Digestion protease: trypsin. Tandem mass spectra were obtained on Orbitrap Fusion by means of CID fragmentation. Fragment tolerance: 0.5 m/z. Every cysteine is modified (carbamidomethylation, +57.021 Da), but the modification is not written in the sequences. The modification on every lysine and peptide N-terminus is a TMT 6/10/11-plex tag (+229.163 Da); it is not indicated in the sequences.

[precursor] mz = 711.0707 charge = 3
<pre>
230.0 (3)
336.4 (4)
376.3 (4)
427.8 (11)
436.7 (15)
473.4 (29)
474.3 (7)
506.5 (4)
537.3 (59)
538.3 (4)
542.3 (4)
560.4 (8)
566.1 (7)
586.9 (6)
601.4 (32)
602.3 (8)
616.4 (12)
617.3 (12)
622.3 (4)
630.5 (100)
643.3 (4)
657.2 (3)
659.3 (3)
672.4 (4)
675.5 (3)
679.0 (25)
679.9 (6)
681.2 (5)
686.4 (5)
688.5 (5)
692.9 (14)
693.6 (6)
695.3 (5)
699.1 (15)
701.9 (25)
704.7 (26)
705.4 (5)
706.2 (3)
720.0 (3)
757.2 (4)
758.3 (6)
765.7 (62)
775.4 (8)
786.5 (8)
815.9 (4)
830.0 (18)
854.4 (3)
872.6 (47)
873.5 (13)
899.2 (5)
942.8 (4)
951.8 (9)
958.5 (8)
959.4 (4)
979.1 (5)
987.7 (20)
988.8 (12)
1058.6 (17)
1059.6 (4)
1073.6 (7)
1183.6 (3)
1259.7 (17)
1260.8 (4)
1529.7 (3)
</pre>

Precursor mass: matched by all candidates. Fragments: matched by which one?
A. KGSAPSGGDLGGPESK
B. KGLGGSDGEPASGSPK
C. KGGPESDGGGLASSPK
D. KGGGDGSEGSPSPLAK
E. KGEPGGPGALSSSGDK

B (KGLGGSDGEPASGSPK).

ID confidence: 99%
Explained peaks:
376.3	y1+
473.4	y2+
560.4	y3+
617.3	y4+
775.4	y6+
872.6	y7+
1058.6	y9+
659.3	y12++
958.5	b6+
1073.6	b7+
537.3	b7++
566.1	b8++
1259.7	b9+
630.5	b9++
830.0	b14++
542.3	y3-H2O+
686.4	y5-H2O+
854.4	y7-H2O+
616.4	a2+
436.7	y7++ or b5++
679.0	b10++ or y13-H2O++
474.3	y2+ 13C
873.5	y7+ 13C
959.4	b6+ 13C
1059.6	y9+ 13C
1260.8	b9+ 13C